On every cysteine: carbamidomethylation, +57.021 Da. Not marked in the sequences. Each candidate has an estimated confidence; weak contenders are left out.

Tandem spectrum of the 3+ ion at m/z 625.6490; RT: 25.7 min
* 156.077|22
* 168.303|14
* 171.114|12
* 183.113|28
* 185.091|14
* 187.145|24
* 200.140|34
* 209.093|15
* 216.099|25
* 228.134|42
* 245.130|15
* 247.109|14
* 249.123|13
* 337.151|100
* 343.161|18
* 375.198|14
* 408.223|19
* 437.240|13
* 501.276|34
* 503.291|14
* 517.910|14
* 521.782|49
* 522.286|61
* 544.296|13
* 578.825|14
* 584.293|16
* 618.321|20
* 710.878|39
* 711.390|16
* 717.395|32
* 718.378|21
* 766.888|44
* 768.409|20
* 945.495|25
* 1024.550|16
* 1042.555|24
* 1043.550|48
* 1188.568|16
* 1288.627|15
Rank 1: INDPFTNENIVDKGNGK (0.90)
Chemical formula: C80H127N23O29 | Calculated monoisotopic mass: 1873.9170 Da | Bonds covered: 6 of 16 | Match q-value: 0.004 | Order not shown by the fragments: I1-N2, P4-I10, G14-K17
Matched peaks: 375.20 = y4, 503.29 = y5, 618.32 = y6, 717.40 = y7, 766.89 = y14^2, 228.13 = b2, 343.16 = b3, 200.14 = a2

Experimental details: Experimental condition: organism: Plasmodium falciparum; strain: NF54; extract: streptavidin pull-down of biotinylated proteins; method: nanoLC-MS/MS Orbitrap Exploris 480 DDA positive mode. The digestion used trypsin. For these spectra the fragmentation method was HCD.